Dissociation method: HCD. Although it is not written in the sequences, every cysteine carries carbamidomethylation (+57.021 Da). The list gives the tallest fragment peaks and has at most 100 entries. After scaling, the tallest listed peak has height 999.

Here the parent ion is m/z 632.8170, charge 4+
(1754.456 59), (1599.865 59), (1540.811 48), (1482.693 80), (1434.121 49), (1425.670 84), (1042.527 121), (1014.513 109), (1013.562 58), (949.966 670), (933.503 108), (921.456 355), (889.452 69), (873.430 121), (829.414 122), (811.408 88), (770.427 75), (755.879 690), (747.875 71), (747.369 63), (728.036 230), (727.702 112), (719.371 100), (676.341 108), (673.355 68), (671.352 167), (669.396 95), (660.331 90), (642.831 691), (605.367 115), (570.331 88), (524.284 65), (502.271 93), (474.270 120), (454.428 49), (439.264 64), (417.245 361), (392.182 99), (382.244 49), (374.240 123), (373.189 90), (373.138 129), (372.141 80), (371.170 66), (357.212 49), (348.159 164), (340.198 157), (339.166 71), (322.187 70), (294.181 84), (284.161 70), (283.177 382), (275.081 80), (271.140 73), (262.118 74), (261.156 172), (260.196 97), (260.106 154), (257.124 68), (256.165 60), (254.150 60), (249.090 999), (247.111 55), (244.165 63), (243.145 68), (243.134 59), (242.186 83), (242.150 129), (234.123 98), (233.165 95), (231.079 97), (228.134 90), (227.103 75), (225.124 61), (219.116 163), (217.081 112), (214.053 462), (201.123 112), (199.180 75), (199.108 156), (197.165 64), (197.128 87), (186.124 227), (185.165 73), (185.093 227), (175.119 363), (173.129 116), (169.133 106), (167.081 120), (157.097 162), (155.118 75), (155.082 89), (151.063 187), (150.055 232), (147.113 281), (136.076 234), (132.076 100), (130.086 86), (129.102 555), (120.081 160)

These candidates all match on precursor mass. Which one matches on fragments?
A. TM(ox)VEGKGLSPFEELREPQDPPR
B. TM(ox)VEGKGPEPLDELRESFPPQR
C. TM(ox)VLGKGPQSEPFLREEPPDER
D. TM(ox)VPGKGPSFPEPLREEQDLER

Option: D; peptide: TM(ox)VPGKGPSFPEPLREEQDLER.

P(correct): 99%
Matched peaks: 249.090 b2, 642.831 y10++, 755.879 y12++, 949.966 y16++, 283.177 int PGK, 175.119 y1, 417.245 y3, 921.456 y15++, 728.036 y19+++ M+1, 185.093 b2-CH4SO, 348.159 b3, 120.081 imm F, 340.198 int PGKG, 373.138 int EQD, 829.414 y13++, 1042.527 y18++, 727.702 y19+++, 676.341 y17+++, 231.079 b2-H2O, 660.331 y5, 747.875 y12-NH3++ M+1, 284.161 b3-CH4SO, 243.145 int GKG, 524.284 int PGKGPS, 747.369 y12-NH3++, 254.150 int VPG, 382.244 int VPGK